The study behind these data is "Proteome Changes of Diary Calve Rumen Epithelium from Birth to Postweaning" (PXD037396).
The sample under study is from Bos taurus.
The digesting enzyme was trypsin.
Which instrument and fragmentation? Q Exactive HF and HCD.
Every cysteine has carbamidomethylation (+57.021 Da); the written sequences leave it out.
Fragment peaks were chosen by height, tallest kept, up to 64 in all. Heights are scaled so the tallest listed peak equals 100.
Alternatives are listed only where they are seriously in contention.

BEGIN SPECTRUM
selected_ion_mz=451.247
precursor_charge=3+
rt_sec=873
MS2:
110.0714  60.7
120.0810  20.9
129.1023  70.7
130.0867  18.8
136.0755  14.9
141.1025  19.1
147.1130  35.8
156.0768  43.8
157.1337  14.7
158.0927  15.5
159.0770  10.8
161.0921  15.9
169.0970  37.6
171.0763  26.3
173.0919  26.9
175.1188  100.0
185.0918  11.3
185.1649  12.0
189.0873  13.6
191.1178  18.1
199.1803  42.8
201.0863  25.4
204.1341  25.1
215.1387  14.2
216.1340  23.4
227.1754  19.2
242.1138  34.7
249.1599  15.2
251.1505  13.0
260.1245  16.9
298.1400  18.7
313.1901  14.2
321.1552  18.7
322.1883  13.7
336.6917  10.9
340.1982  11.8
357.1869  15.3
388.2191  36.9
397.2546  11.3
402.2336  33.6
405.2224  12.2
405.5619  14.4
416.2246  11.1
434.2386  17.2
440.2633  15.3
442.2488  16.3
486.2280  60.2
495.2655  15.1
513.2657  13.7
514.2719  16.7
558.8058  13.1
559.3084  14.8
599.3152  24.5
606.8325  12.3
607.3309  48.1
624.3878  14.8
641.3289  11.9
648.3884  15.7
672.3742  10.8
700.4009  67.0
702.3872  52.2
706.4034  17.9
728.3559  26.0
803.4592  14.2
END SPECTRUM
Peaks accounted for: 110.0714 is imm H, 129.1023 is y(1)-H2O, 130.0867 is y(1)-NH3, 147.1130 is y(1), 357.1869 is b(3), 397.2546 is y(3), 486.2280 is b(4), 599.3152 is b(5), 624.3878 is y(5), 728.3559 is b(6)
Candidates, best first:
- REAELEVQHLK - 0.99
Mods: none; Elemental formula: C58H98N18O19; Calculated monoisotopic mass: 1350.7256 Da; Matched intensity: 22%; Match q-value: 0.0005; Protein's organism: Bos taurus; Order taken from the database: R1-A3, V7-Q8, H9-L10